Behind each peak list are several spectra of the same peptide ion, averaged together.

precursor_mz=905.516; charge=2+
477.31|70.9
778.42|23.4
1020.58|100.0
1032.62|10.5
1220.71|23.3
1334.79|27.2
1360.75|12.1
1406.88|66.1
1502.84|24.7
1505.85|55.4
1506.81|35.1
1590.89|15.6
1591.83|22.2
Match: (itraq8)-GDLGMEIPIEK(itraq8)
Posterior probability: 90%
Competing matches: none
Modifications: an iTRAQ 8-plex tag on the N-terminus and an iTRAQ 8-plex tag on K11
Elemental formula: C66[13C]14H136N18[15N]2O24S
Calculated monoisotopic mass: 1809.0167 Da
Bonds covered: 4 of 10
Source protein: Probable pyruvate kinase, cytosolic isozyme (At4g26390, O65595)
Taxon: Arabidopsis thaliana
Fragment assignments:
- 1032.62: y6
- 1220.71: y8
- 477.31: b2
- 778.42: b5
- 1020.58: b7

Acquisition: The origin of the sample is Arabidopsis thaliana. The fragments were produced by CID. MS2 resolution: low (0.5 m/z tolerance).